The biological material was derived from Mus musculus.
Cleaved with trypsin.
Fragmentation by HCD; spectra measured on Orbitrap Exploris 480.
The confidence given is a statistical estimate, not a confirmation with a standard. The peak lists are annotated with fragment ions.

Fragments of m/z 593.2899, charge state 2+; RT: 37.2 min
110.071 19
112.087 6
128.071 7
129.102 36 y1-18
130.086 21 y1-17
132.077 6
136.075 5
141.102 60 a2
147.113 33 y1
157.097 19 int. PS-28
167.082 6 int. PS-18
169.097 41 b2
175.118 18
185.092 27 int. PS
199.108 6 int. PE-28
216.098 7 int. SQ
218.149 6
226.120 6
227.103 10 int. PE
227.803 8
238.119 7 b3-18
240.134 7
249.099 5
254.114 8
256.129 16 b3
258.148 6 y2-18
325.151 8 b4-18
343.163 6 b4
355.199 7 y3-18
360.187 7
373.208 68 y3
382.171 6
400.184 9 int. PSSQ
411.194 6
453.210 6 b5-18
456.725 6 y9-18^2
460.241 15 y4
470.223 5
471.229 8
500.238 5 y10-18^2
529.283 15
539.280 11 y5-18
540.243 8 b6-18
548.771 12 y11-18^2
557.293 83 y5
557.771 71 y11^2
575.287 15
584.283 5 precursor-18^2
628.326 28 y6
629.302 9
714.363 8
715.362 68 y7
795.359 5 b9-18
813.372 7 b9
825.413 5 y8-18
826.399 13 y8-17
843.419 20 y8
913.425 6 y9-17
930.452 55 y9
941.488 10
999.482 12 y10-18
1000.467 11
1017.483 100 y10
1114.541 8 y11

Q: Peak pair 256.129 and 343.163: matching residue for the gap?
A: The observed gap, 87.034, agrees with the residue mass of serine (S), 87.032.

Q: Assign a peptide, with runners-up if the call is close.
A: APSSQSAPSPEK - 99%

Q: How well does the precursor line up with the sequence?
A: Calc. m/z 593.2909, error -1.8 ppm.

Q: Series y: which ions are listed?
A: y1, y3, y4, y5, y6, y7, y8, y9, y10 and y11.

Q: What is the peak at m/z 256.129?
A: mz=256.129; ion=b3; description=the first 3 residues (APS), charge 1+

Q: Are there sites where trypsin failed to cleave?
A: Missed sites: 0.